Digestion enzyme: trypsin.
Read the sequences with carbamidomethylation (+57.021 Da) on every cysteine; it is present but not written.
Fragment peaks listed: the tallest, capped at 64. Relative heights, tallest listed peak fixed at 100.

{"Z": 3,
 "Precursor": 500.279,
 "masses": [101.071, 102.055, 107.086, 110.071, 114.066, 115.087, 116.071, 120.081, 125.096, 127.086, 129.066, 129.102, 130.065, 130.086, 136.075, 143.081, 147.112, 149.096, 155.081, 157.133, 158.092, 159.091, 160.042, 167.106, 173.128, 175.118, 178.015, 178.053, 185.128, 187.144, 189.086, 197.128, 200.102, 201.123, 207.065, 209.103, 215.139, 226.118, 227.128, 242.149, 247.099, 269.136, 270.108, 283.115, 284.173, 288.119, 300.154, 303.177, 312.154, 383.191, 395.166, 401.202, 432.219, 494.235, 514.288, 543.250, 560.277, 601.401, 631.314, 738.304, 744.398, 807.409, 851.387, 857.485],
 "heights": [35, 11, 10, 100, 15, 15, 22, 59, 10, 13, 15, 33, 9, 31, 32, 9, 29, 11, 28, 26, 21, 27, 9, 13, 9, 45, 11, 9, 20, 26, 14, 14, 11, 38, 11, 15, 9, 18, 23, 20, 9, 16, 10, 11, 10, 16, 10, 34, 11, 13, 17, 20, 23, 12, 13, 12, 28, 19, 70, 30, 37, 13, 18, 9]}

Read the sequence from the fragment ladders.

The precursor's neutral mass is 1497.815 Da, given m/z 500.279 and charge 3+.

The y-ion series, read from the C-terminus, with a start of 19.018 (water plus a proton):
y1 175.118: +156.100 = R
y(n) 303.177: +128.059 = possibly Q, or A + G
y(n) 432.219: +129.042 = E
y(n) 560.277: +128.058 = Q
y(n) 631.314: +71.037 = A
y(n) 744.398: +113.084 = L/I
y(n) 857.485: +113.087 = L/I
Final y -> MH+: 641.34 = an unread stretch

The b ladder begins at 1.007 (a proton) and is read from the N-terminus:
b2 185.128: +184.121 = possibly A + L/I
b3 300.154: +115.026 = D
b4 401.202: +101.048 = T
b5 514.288: +113.086 = L/I

Joining the ladders at b 514.288 and y 857.485: 128.06 = Q

These steps get as far as {184.121}DTLQLLAQE{128.059}R, leaving the gaps open. Mass does not tell L from I, so L stands for either.

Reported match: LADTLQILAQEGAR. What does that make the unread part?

LA weighs 184.121, for the gap of 184.121.
GA weighs 128.059, for the gap of 128.059.
Its calculated mass is 1497.815 Da, and the precursor gives 1497.815.

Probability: 99%
Labelled peaks: imm. Q = 101.071, imm. E = 102.055, a2 = 157.133, y1-NH3 = 158.092, y1 = 175.118, b2 = 185.128, int ADT-H2O = 270.108, int ADT = 288.119, b3 = 300.154, y3 = 303.177, b4-H2O = 383.191, b4 = 401.202, y4 = 432.219, b5 = 514.288, y5-NH3 = 543.250, y5 = 560.277, y6 = 631.314, y7 = 744.398, y8 = 857.485